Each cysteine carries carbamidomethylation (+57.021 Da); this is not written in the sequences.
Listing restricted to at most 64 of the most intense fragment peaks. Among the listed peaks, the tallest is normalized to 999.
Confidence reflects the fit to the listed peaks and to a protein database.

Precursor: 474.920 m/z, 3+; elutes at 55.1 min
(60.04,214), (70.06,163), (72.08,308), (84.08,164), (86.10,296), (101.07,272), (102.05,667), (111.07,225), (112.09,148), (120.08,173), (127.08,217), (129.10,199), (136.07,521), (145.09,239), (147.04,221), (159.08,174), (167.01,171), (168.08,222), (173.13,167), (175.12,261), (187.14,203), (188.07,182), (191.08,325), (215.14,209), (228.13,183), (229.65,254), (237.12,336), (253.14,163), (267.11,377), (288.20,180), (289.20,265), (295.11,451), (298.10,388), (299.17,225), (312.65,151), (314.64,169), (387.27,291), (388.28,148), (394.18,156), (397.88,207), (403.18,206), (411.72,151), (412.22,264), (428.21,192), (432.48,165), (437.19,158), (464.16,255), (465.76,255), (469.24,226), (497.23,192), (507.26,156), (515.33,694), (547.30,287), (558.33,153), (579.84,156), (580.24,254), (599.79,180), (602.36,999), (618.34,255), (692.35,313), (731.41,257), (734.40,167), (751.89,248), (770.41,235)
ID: YMVIQGESGAVIR [0.99]
PTMs: none
Calculated mass: 1421.7337 Da
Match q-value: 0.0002
Protein: Profilin (L484_006986, W9SH04)
Precursor neutral mass: 1421.738 Da
Residues the ladder does not order: Y1-M2, Q5-G6, G9-A10
Matched peaks:
y1 175.12
y2 288.20
y3 387.27
y5 515.33
y6 602.36
y7 731.41
b2 295.11
b3 394.18
b4 507.26
b6 692.35
y8-H2O 770.41
a2 267.11
precursor-NH3 3+ 469.24
int(IQGE) 428.21
S immonium 60.04
V immonium 72.08
L/I immonium 86.10
Q immonium 101.07
E immonium 102.05
R-NH3 immonium 112.09
Y immonium 136.07

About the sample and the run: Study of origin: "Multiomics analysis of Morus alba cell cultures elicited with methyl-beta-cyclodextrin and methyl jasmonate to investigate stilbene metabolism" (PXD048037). organism=Morus alba. Recorded for this sample: material: suspension culture cells; extract: total protein, phenol extraction, tryptic digest. For digestion, trypsin was used. For these measurements the instrument was 6550 iFunnel Q-TOF LC/MS and fragmentation was done by CID.